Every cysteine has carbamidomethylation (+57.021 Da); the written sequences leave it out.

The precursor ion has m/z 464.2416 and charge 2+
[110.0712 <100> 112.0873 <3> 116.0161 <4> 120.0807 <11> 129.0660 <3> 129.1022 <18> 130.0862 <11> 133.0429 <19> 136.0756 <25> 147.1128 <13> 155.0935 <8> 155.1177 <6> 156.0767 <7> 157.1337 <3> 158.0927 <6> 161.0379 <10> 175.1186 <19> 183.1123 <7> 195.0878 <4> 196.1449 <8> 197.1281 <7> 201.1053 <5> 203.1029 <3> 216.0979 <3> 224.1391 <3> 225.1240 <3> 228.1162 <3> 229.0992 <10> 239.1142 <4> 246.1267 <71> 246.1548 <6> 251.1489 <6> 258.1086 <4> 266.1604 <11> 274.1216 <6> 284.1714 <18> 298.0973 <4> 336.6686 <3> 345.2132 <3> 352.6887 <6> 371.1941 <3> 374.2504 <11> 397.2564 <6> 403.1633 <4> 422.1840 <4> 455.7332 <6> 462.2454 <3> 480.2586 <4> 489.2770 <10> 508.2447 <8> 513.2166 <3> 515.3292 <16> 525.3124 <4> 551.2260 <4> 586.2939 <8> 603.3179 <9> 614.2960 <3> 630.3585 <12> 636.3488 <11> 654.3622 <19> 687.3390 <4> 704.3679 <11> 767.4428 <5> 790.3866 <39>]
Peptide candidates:
1. CIEQLHK (90%)
Elemental formula: C39H66N12O12S; Precursor mass error: +4.6 ppm; Share of listed intensity explained: 50%; Bond coverage: 6 of 6; Taxon: Mus musculus; Observed mass: 926.469 Da; Residues whose order the peaks leave open: none
Marked peaks:
147.1128	y1
284.1714	y2
397.2564	y3
525.3124	y4
654.3622	y5
767.4428	y6
274.1216	b2
403.1633	b3
129.1022	y1-H2O
130.0862	y1-NH3
266.1604	y2-H2O
636.3488	y5-H2O
513.2166	b4-H2O
133.0429	a1
246.1267	a2
455.7332	prec-NH3(2+)
251.1489	int. LH
258.1086	int. EQ
371.1941	int. IEQ
110.0712	H immonium

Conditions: The material is from Mus musculus. Proteolysis: trypsin. Recorded with HCD fragmentation (instrument: Orbitrap Exploris 480).